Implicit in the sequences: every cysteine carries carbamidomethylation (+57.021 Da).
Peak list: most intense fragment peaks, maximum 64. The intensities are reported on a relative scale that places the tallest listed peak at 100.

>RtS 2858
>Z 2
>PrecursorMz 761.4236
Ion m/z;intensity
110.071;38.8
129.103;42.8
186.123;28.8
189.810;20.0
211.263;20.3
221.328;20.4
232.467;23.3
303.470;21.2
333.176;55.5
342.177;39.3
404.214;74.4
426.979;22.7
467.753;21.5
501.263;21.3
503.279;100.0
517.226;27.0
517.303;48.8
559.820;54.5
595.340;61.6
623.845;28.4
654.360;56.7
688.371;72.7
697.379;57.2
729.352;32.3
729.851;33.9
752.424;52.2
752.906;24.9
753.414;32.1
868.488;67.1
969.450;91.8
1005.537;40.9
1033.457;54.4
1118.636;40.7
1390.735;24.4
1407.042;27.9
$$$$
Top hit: LREEGAIVHLAGEK - very strong
PTMs: none | Molecular formula: C66H112N20O21 | Precursor mass error: +1.0 ppm | Explained intensity: 62% | Species: Bacillus atrophaeus | Observed mass: 1520.833 Da
Assigned peaks:
  110.07 imm(H)
  129.10 y1-H2O
  333.18 y3
  404.21 y4
  503.28 b9^2
  517.30 y5
  559.82 b10^2
  595.34 b11^2
  623.85 b12^2
  654.36 y6
  688.37 b13^2
  752.42 prec-H2O^2
  752.91 prec-NH3^2
  753.41 prec-NH3^2 iso1
  868.49 b8
  1005.54 b9
  1118.64 b10
  1390.74 y13-H2O

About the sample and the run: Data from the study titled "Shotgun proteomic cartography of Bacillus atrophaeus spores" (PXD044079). Sample from Bacillus atrophaeus ATCC 9372. Recorded for this sample: strain: ATCC 9372; material: spores; extract: SDS-PAGE single band, trypsin digest. enzyme=trypsin. Mass spectrometer used: Q Exactive HF.